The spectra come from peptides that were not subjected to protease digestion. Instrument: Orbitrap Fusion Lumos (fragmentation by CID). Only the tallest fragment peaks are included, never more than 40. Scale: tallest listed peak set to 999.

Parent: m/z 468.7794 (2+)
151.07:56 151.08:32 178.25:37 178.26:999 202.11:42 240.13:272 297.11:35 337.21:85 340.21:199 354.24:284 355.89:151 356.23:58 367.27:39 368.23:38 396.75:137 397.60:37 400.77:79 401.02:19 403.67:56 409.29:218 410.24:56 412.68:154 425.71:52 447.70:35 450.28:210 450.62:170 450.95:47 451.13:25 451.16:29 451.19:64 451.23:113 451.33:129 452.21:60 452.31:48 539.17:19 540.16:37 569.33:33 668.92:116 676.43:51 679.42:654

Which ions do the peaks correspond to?
  368.23 y(3)
  679.42 y(6)
  340.21 y(6)++
  396.75 y(7)++
  569.33 b(6)
  410.24 b(8)++
  240.13 b(3)-H2O

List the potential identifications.
GSLPTILHV (confidence 95%)

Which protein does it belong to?
Dedicator of cytokinesis protein 4 (DOCK4, Q8N1I0), residues 792 to 800.

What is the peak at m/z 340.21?
Peak m/z 340.21 -> y(6)++: the last 6 residues (PTILHV), charge 2+.

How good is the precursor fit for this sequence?
theoretical_mz=468.7793; error=+0.2 ppm.